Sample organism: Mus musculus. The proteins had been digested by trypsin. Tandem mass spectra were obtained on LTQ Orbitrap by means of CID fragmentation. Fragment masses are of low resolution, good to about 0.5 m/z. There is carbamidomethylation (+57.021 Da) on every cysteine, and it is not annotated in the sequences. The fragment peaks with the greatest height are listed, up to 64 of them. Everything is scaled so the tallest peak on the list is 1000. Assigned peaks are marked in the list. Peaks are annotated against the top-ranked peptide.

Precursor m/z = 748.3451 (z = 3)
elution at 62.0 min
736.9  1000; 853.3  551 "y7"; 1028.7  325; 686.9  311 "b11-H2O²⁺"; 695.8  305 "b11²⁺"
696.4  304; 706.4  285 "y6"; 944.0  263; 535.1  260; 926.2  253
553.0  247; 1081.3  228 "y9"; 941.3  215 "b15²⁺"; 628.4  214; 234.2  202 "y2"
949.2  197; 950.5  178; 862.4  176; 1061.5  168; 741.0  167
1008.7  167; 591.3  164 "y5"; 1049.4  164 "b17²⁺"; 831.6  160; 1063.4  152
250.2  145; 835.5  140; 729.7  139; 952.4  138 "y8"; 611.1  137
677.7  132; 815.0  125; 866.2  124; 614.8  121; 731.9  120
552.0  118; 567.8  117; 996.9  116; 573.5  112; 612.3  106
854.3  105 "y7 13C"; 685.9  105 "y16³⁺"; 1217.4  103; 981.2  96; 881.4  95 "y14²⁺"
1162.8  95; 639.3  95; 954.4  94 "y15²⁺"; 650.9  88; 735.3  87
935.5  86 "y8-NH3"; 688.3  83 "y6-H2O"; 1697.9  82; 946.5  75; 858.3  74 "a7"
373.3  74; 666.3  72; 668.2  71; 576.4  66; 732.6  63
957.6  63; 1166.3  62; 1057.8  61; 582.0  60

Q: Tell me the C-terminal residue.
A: Lysine [K].

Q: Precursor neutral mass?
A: 2242.013 Da, obtained as 3 × (m/z − 1.00728).

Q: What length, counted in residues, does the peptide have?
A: Residue count: 18.

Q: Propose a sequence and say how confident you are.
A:
1. STFFKDCLYEVFDDLESK | 99%

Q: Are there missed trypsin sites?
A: No cut occurred after K5, so the count is 1.